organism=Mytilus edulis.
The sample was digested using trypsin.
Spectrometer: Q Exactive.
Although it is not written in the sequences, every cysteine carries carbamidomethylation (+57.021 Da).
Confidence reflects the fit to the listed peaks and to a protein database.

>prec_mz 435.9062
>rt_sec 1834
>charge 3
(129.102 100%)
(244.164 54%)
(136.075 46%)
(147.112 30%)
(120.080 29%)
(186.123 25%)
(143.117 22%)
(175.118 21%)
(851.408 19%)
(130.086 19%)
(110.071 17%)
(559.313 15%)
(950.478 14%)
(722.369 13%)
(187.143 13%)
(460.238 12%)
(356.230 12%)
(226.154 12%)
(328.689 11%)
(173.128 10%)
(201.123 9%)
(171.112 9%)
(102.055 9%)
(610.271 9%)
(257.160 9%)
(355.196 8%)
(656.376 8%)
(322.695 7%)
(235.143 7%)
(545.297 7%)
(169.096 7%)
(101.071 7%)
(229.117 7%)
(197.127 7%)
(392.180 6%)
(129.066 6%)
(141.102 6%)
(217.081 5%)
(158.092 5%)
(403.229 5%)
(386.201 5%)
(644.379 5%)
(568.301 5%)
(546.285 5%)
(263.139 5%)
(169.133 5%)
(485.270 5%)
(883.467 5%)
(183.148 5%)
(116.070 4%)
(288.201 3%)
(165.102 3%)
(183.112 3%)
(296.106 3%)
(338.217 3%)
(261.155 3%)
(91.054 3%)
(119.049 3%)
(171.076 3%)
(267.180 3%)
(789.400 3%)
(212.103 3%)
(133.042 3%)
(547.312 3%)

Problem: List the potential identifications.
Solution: VAGKVEYVSEPK
Match probability: 99%

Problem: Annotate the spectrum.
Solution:
immonium E 102.055
y1-H2O 129.102
y1-NH3 130.086
immonium Y 136.075
a2 143.117
y1 147.112
b2 171.112
y2-H2O 226.154
y2 244.164
int. AGK 257.160
b4-H2O 338.217
y3-H2O 355.196
b4 356.230
int. VEY 392.180
y4 460.238
y10²⁺ 568.301
y6 722.369
y7 851.408
y8 950.478

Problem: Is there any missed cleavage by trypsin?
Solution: 1 found, after K4.

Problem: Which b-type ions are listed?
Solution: b2 and b4.

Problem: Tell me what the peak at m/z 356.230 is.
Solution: mz=356.230; ion=b4; description=the first 4 residues (VAGK), charge 1+

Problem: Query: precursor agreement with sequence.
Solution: The theoretical m/z is 435.9065, which gives an error of -0.6 ppm.